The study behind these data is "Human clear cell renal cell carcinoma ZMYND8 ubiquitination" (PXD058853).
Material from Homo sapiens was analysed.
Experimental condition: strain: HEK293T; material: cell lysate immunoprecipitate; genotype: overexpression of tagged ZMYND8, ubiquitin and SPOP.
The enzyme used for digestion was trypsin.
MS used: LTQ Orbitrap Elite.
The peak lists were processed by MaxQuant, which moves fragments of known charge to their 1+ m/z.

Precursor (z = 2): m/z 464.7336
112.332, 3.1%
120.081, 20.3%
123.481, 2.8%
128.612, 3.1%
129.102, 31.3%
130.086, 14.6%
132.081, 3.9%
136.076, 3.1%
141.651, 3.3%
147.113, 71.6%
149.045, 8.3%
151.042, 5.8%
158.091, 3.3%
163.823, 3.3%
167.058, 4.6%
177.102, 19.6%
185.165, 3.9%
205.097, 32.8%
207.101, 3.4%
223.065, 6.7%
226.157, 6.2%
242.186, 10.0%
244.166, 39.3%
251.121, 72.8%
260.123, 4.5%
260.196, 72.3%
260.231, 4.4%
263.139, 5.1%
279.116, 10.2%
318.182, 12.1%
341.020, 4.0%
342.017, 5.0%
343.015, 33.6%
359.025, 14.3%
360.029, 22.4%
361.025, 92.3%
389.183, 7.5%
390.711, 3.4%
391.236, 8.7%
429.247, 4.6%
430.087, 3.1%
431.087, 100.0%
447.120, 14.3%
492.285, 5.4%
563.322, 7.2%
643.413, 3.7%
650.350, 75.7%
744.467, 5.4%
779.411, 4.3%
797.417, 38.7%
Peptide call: MFSATFPK
Confidence: 99%
Mods: none | Error: +0.2 ppm | Intensity explained: 44% | Bonds covered: 7 of 7 | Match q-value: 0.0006
Peak annotations:
mz,ion
147.11,y1
244.17,y2
391.24,y3
492.29,y4
563.32,y5
650.35,y6
797.42,y7
279.12,b2
129.10,y1-H2O
130.09,y1-NH3
226.16,y2-H2O
779.41,y7-H2O
251.12,a2
260.12,int SAT
120.08,F immonium